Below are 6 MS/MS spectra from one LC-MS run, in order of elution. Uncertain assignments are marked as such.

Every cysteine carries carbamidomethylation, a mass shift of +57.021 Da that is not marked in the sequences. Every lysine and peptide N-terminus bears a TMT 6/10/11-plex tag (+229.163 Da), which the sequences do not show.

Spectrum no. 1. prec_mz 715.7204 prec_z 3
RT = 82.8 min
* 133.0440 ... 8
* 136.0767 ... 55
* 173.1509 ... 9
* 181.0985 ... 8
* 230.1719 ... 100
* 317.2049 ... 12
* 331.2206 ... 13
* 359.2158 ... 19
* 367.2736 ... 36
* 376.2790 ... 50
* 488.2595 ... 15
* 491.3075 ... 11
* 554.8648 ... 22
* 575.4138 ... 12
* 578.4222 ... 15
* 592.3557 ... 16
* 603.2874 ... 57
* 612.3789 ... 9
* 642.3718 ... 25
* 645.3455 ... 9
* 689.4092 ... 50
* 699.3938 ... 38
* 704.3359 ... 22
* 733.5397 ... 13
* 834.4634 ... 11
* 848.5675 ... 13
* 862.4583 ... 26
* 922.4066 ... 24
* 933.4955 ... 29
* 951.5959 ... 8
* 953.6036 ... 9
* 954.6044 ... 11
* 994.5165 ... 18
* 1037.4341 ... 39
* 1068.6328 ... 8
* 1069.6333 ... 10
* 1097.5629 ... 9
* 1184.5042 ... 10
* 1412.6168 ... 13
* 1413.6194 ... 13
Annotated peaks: 376.2790 y1 +K, 733.5397 y2 +K, 367.2736 y2++, 848.5675 y3 +D, 554.8648 y5++ +FI, 612.3789 y6++ +D, 359.2158 b1 +E, 488.2595 b2 +E, 603.2874 b3 +D, 704.3359 b4 +T, 922.4066 b5 +W(+31.99), 1037.4341 b6 +D, 1184.5042 b7 +F, 1412.6168 b9 +ID, 331.2206 a1, 230.1719 cleaved tag, 1413.6194 b9 isotope
Putative IDs:
#1 EEDTW(+31.99)DFIDKK - probable, 90%
Formula: C88[13C]12H152N17[15N]3O31; Theoretical neutral mass: 2144.1246 Da; Matched intensity: 54%; Order not fixed by the main ion series: none

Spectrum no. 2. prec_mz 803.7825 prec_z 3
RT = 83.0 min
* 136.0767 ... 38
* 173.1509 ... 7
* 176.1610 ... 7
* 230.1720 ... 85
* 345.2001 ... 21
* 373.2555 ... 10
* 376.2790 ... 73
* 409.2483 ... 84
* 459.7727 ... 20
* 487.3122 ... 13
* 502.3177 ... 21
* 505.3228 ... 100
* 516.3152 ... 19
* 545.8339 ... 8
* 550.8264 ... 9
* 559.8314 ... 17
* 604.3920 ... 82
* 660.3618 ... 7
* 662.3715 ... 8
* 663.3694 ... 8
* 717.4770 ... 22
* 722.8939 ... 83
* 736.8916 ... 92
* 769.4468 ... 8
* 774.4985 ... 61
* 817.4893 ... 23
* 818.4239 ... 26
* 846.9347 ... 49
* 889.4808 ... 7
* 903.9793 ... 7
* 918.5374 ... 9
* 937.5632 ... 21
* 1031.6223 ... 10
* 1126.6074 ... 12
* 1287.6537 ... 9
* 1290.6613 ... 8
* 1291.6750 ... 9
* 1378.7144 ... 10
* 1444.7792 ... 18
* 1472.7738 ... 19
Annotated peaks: 376.2790 y1 +K, 505.3228 y2 +E, 604.3920 y3 +V, 717.4770 y4 +L, 774.4985 y5 +G, 937.5632 y6 +Y, 1291.6750 y10, 1378.7144 y11 +S, 345.2001 b1 +D, 817.4893 b3 +KD, 409.2483 b3++, 918.5374 b4 +T, 459.7727 b4++, 1031.6223 b5 +L, 516.3152 b5++, 559.8314 b6++ +S, 1472.7738 b10, 736.8916 b10++, 818.4239 b11++ +Y, 846.9347 b12++ +G, 487.3122 y2-H2O, 550.8264 b6-H2O++, 663.3694 b9-H2O++, 1444.7792 a10, 136.0767 Y immonium, 230.1720 cleaved tag
Putative IDs:
#1 DKDTLSAD(-18.01)GEYGLVEK - likely, 75%
#2 DKDTLSADGE(-18.01)YGLVEK - unlikely, 5%
Localization is not certain.

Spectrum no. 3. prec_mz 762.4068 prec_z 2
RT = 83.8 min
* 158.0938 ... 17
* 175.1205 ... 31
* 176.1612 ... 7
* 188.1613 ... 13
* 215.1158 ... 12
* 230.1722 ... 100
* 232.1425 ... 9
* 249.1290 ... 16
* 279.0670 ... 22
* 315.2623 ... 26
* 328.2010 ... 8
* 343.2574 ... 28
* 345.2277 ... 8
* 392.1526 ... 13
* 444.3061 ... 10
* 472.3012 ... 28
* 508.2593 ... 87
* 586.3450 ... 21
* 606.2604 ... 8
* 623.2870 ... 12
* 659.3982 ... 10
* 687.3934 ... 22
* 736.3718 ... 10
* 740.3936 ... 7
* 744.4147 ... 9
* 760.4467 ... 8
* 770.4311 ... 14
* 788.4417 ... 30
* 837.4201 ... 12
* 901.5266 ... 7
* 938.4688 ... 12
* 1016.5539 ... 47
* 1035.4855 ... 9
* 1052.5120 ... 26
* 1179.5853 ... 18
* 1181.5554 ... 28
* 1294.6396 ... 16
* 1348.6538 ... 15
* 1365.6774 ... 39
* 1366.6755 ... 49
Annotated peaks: 175.1205 y1 +R, 232.1425 y2 +G, 345.2277 y3 +L, 508.2593 y4 +M(+31.99), 623.2870 y5 +D, 736.3718 y6 +I, 837.4201 y7 +T, 938.4688 y8 +T, 1052.5120 y9 +N, 1181.5554 y10 +E, 343.2574 b1 +L, 472.3012 b2 +E, 586.3450 b3 +N, 687.3934 b4 +T, 788.4417 b5 +T, 901.5266 b6 +I, 1016.5539 b7 +D, 1179.5853 b8 +M(+31.99), 158.0938 y1-NH3, 215.1158 y2-NH3, 328.2010 y3-NH3, 606.2604 y5-NH3, 1035.4855 y9-NH3, 770.4311 b5-H2O, 315.2623 a1, 444.3061 a2, 659.3982 a4, 760.4467 a5, 279.0670 DM(+31.99) internal, 392.1526 IDM(+31.99) internal, 230.1722 cleaved tag
Putative IDs:
#1 LENTTIDM(+31.99)LGR - probable, 90%
Formula: C60[13C]4H111N16[15N]O23S; Theoretical neutral mass: 1522.7864 Da; Matched intensity: 80%; Order not fixed by the main ion series: none

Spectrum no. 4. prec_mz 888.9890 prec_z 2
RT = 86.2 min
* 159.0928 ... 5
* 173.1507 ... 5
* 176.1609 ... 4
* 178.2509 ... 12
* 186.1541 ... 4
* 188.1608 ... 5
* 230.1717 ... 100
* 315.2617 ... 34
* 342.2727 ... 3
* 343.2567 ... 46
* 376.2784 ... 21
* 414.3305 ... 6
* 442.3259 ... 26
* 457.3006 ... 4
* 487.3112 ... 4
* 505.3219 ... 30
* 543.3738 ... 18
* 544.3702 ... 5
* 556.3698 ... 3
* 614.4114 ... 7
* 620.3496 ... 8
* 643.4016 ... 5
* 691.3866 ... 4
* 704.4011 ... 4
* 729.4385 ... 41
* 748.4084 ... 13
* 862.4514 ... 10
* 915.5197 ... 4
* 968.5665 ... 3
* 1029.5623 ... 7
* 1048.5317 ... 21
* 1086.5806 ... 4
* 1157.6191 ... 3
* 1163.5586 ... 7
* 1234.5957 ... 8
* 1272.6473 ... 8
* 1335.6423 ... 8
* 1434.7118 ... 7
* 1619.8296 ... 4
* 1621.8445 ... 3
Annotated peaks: 376.2784 y1 +K, 505.3219 y2 +E, 620.3496 y3 +N(+0.98), 691.3866 y4 +A, 748.4084 y5 +G, 862.4514 y6 +N, 1048.5317 y7 +W, 1163.5586 y8 +D, 1234.5957 y9 +A, 1335.6423 y10 +T, 1434.7118 y11 +V, 343.2567 b1 +I, 442.3259 b2 +V, 543.3738 b3 +T, 614.4114 b4 +A, 729.4385 b5 +D, 915.5197 b6 +W, 1029.5623 b7 +N, 1086.5806 b8 +G, 1157.6191 b9 +A, 1272.6473 b10 +N(+0.98), 487.3112 y2-H2O, 315.2617 a1, 414.3305 a2, 159.0928 W immonium, 230.1717 cleaved tag
Putative IDs:
#1 IVTADWNGAN(+0.98)EK - confident, 99%
Formula: C73[13C]8H127N17[15N]2O25; Theoretical neutral mass: 1775.9460 Da; Matched intensity: 88%; Order not fixed by the main ion series: none

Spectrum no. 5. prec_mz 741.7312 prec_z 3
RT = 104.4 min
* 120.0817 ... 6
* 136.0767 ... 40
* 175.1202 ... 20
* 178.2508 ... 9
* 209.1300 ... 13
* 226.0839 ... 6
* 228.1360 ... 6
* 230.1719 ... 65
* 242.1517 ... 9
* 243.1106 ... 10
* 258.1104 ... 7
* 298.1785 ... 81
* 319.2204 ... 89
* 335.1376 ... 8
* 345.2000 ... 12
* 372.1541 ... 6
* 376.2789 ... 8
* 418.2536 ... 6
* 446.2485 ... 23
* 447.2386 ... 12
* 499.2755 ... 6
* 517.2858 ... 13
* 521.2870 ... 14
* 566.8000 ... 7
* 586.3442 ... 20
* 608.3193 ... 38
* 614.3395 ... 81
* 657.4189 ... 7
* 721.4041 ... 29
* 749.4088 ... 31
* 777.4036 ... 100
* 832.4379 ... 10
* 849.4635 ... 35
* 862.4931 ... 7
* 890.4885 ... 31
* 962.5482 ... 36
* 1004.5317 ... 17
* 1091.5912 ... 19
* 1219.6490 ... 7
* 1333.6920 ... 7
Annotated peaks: 175.1202 y1 +R, 521.2870 y4 +GW(+3.99)V, 608.3193 y5 +S, 721.4041 y6 +I, 849.4635 y7 +Q, 962.5482 y8 +L, 1091.5912 y9 +E, 1219.6490 y10 +Q, 1333.6920 y11 +N, 345.2000 b1 +D, 446.2485 b2 +T, 614.3395 b4 +PA, 777.4036 b5 +Y, 890.4885 b6 +L, 1004.5317 b7 +N, 447.2386 y3-NH3, 832.4379 y7-NH3, 418.2536 a2, 586.3442 a4, 749.4088 a5, 862.4931 a6, 228.1360 LN internal, 242.1517 LQ internal, 243.1106 NQ internal, 258.1104 QE internal, 335.1376 SGW(+3.99) internal, 372.1541 NQE internal, 136.0767 Y immonium, 230.1719 cleaved tag
Putative IDs:
#1 DTPAYLNQELQISGW(+3.99)VR - probable, 85%
Formula: C96[13C]4H156N25[15N]O31; Theoretical neutral mass: 2222.1534 Da; Matched intensity: 74%; Order not fixed by the main ion series: P3-A4, G14-V16

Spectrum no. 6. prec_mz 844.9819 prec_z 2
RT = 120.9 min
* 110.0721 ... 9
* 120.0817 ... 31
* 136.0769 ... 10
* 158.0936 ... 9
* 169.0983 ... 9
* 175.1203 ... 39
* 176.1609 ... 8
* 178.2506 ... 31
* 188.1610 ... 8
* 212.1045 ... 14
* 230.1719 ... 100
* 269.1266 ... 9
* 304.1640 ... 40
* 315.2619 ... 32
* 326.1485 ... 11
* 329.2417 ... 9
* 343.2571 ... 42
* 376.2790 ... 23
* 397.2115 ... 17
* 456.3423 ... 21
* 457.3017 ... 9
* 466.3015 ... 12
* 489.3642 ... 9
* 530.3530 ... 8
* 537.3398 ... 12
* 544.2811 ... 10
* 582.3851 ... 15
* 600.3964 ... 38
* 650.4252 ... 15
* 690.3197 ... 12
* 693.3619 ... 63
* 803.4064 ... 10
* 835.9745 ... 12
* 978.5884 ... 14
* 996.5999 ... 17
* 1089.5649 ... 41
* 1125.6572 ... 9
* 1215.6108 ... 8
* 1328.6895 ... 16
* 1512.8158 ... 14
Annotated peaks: -
Putative IDs: no reliable match

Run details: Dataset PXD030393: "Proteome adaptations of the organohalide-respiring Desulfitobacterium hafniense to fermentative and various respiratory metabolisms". Species: Desulfitobacterium hafniense DCB-2. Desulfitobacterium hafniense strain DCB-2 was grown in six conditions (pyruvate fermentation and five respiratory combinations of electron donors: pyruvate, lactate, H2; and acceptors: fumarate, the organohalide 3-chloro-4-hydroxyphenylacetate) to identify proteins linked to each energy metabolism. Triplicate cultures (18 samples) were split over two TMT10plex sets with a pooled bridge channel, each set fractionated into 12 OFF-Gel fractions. Experimental condition: strain: DCB-2; material: cells; extract: OFF-Gel peptide fraction; fraction: 01. The protease used was trypsin. The peptide ions were fragmented by HCD; the mass spectrometer was Orbitrap Fusion Lumos.